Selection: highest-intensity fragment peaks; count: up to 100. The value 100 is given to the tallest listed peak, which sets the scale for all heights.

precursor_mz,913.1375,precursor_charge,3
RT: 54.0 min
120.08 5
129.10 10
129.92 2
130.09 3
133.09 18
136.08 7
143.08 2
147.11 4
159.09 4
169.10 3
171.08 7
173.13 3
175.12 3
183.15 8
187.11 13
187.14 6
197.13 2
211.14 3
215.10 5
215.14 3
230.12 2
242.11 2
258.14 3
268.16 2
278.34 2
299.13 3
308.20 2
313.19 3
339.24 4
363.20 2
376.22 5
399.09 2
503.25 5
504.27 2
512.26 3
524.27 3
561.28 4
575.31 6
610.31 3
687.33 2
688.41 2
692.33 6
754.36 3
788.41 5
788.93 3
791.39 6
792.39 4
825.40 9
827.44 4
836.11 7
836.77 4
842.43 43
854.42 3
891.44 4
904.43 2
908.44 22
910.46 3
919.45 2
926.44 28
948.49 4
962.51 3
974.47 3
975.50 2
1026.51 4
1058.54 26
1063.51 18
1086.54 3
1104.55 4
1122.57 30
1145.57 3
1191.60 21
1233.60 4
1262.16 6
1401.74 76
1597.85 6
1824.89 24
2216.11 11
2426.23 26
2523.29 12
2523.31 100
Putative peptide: DVPPLSETEATPVPIKDMEIAQTQK
Reliability: 99%
Alternative assignments: none in contention
Calculated monoisotopic mass: 2736.3892 Da
Mass error: +0.6 ppm
Bond coverage: 12 of 24
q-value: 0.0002
Protein match: Microtubule-associated protein 4 (MAP4, P27816)
Taxon: Homo sapiens
Residues whose order the peaks leave open: D1-V2, P4-L5, S6-T11, P12-V13, P14-I15, M18-E19, A21-Q22, T23-Q24
Annotated peaks:
2523.31 y23+
1401.74 y12+
2426.23 y22+
1191.60 y10+
1063.51 y9+
187.11 a2+
2216.11 y20+
129.10 y1-H2O+
183.15 internal PL-CO
1262.16 y23++
575.31 y5+
1597.85 y14+
376.22 y3+
215.10 b2+
147.11 y1+
339.24 internal PIK
948.49 y8+
524.27 internal PPLSE
313.19 internal IAQ
130.09 y1-NH3+
211.14 internal PL
258.14 y2-NH3+
230.12 internal QT
688.41 y6+
308.20 internal PPL
197.13 internal VP

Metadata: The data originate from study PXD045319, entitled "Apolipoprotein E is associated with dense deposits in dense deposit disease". The sample was taken from Homo sapiens. Recorded for this sample: material: laser-microdissected glomeruli (FFPE kidney biopsy). Protein cleavage by trypsin.